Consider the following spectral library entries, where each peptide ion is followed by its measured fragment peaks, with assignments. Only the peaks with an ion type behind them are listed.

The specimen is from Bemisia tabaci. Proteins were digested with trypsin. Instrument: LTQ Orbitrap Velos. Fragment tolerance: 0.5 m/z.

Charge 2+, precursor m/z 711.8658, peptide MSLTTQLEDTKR
314.37 19 b3-H2O
404.49 30 y3
405.52 6 y3 13C
433.36 7 b4
495.97 13 y8^2+
516.28 7 b5-H2O
519.30 34 y4
520.25 8 y4 13C
546.39 49 y9^2+
593.92 11 y10-H2O^2+
603.00 70 y10^2+
637.36 10 y11-H2O^2+
644.34 9 b6-H2O
646.50 57 y11^2+
648.34 58 y5
649.32 15 y5 13C
662.29 7 b6
703.07 100 prec-H2O^2+
757.53 5 b7-H2O
761.42 72 y6
762.41 19 y6 13C
775.35 9 b7
871.42 12 y7-H2O
872.39 17 y7-NH3
873.41 7 y7-NH3 13C
889.41 50 y7
890.40 18 y7 13C
972.42 5 y8-H2O
990.41 75 y8
991.43 31 y8 13C
1019.43 7 b9
1020.38 4 b9 13C
1091.43 46 y9
1092.43 23 y9 13C
Certainty: 99%

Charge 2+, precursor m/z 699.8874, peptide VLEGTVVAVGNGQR
474.30 9 y4
475.33 2 y4 13C
482.32 3 b5-H2O
514.23 5 y5-NH3
531.25 40 y5
532.23 6 y5 13C
571.37 2 a6
581.28 11 b6-H2O
593.72 100 y12^2+
599.33 11 b6
600.38 2 b6 13C
613.29 2 y6-NH3
630.29 17 y6
631.34 2 y6 13C
670.40 3 a7
680.35 12 b7-H2O
681.45 5 b7-H2O 13C
684.29 5 y7-NH3
691.04 31 prec-H2O^2+
751.53 6 b8-H2O
752.45 3 b8-H2O 13C
769.40 10 b8
770.42 3 b8 13C
783.42 2 y8-NH3
800.39 30 y8
801.39 9 y8 13C
850.43 15 b9-H2O
851.57 4 b9-H2O 13C
868.47 13 b9
869.46 5 b9 13C
899.49 7 y9
900.47 2 y9 13C
907.43 3 b10-H2O
925.43 5 b10
926.41 2 b10 13C
1186.39 11 y12
Certainty: 99%

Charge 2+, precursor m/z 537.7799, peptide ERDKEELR
175.07 4 y1
473.27 27 y7^2+
528.62 100 prec-H2O^2+
640.36 3 b5-H2O
658.28 7 b5
659.41 3 b5 13C
674.37 12 y5
675.44 2 y5 13C
759.41 2 a6
769.38 5 b6-H2O
787.35 27 b6
788.33 10 b6 13C
900.40 4 b7
Certainty: 99%